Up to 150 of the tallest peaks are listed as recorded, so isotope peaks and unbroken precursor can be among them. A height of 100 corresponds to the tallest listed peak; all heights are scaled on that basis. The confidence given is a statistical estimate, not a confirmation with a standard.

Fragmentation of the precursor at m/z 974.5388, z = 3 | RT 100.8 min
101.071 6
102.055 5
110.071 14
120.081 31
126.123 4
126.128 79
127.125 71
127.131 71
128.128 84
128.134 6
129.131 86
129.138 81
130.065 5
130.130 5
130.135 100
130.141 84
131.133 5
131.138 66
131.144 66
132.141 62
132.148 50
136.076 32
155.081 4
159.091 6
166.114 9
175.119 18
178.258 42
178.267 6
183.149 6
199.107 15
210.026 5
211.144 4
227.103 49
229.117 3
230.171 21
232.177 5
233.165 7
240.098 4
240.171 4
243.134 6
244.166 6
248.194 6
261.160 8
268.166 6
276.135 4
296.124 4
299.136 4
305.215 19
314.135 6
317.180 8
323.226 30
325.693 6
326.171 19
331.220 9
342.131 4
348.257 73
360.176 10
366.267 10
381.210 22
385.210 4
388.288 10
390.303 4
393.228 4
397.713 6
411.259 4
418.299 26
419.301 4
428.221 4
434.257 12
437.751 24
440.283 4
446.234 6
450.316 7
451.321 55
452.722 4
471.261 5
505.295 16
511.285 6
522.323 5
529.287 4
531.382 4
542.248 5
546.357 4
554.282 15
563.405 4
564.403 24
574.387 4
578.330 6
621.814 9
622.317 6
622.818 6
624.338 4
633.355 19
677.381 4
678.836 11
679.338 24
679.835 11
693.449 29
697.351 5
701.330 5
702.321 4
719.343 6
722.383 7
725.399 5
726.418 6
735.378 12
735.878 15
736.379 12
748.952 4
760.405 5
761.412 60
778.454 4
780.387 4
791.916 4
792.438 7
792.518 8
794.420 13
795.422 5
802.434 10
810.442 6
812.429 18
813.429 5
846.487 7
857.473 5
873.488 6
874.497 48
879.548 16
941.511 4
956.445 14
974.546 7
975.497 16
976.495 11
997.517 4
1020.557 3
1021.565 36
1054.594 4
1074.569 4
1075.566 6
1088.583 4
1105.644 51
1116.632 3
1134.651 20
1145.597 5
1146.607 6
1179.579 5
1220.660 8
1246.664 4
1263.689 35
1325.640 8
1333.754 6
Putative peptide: (tmtpro)-EAQQLFLEPEVLDPESVELK(tmtpro)
How sure: 99%
Other contenders: nothing close
Formula: C120[13C]14H215N25[15N]4O42; Matched intensity: 61%; Backbone bonds with an ion: 16 of 19; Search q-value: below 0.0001; Taxon: Mus musculus
Peak annotations: 101.071 immonium Q, 102.055 immonium E, 120.081 immonium F, 126.123 tag reporter, 126.128 tag reporter, 127.125 tag reporter, 127.131 tag reporter, 128.128 tag reporter, 128.134 tag reporter, 129.131 tag reporter, 129.138 tag reporter, 130.130 tag reporter, 130.135 tag reporter, 130.141 tag reporter, 131.133 tag reporter, 131.138 tag reporter, 131.144 tag reporter, 132.141 tag reporter, 132.148 tag reporter, 296.124 internal PES-H2O, 305.215 whole tag, 314.135 internal PES, 326.171 internal PEV, 342.131 internal DPE, 434.257 b1, 451.321 y1, 505.295 b2, 542.248 internal PESVE, 554.282 internal PEVLD, 564.403 y2, 633.355 b3, 693.449 y3, 761.412 b4, 792.518 y4, 857.473 b5-NH3, 874.497 b5, 879.548 y5, 974.546 parent+++, 1021.565 b6, 1105.644 y7, 1116.632 b7-H2O, 1134.651 b7, 1220.660 y8, 1246.664 b8-NH3, 1263.689 b8, 1333.754 y9

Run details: The material is from Mus musculus. Experimental condition: material: heart. Digest: trypsin. Fragmentation was carried out by HCD, with Orbitrap Fusion Lumos as the instrument.